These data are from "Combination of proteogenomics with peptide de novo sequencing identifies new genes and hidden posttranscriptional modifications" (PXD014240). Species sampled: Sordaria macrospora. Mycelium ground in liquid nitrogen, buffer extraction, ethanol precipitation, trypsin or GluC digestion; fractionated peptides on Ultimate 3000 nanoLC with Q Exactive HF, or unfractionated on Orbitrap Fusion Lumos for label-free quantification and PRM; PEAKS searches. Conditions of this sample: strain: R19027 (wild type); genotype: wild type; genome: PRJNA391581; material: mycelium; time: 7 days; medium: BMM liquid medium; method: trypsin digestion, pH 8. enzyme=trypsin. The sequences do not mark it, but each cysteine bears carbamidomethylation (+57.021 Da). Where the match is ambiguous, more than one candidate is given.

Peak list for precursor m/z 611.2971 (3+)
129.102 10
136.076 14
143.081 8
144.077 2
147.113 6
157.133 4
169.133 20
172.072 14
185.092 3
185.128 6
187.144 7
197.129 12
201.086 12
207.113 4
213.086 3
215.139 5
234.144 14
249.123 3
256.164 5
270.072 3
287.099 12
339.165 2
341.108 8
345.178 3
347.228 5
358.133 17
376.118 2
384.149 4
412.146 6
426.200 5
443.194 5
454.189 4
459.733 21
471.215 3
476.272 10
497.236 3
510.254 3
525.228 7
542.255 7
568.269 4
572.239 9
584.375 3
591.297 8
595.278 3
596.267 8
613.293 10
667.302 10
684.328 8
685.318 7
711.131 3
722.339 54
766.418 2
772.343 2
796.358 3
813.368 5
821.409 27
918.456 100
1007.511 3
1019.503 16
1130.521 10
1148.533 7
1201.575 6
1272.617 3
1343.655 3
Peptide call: NGDAIAAAETPVMDELSK (secure, 99%)
Modifications: none; Calculated monoisotopic mass: 1830.8669 Da; Precursor mass error: +1.4 ppm; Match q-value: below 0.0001; Protein: 2,3-bisphosphoglycerate-independent phosphoglycerate mutase (SMACR_03693, A0A8S9A4J1); Protein positions: 25-42; Species: Sordaria macrospora
Peak labels: y1 147.113; y2 234.144; y3 347.228; y4 476.272; y5 591.297; y6 722.339; y7 821.409; y8 918.456; y8++ 459.733; y9 1019.503; y9++ 510.254; y10 1148.533; b2 172.072; b3 287.099; b4 358.133; b5 471.215; b6 542.255; b7 613.293; b8 684.328; b9 813.368; y1-H2O 129.102; y10-H2O 1130.521; y11-H2O 1201.575; y12-H2O 1272.617; y13-H2O 1343.655; b3-NH3 270.072; b4-NH3 341.108; b5-NH3 454.189; b6-NH3 525.228; b7-H2O 595.278; b7-NH3 596.267; b8-NH3 667.302; b9-NH3 796.358; a2 144.077; internal AA 143.081; internal AI-CO 157.133; internal PV-CO 169.133; internal AI 185.128; internal PV 197.129; internal AE 201.086; internal AIA 256.164; internal MDE 376.118; internal PVMD 443.194; internal PVMDE 572.239; internal PVMDEL 685.318